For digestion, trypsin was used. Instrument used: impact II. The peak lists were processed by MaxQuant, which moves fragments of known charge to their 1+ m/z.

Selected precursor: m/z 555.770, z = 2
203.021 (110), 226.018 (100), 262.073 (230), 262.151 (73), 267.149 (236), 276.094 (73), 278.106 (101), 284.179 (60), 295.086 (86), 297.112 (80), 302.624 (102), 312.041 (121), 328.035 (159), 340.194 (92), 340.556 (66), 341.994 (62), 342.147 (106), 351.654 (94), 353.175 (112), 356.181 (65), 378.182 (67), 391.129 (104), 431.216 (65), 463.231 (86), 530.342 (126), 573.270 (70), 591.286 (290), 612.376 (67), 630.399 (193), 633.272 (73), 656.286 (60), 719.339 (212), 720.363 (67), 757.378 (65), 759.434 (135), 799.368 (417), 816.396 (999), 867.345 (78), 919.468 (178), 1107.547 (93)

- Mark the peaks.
  262.151: y2 +SR
463.231: y4 +SN
591.286: y5 +Q
719.339: y6 +Q
816.396: y7 +P
573.270: y5-H2O
799.368: y7-NH3
267.149: a2

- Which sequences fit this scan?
  FFPQQSNSR
Chance of being right: 99%
Other candidates: -

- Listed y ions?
  y2, y4, y5, y6 and y7.

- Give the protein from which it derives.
  rRNA methyltransferase 1, mitochondrial (MRM1, P25270), residues 37 to 45.

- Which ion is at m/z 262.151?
  That peak, m/z 262.151, is y2: the last 2 residues (SR), charge 1+.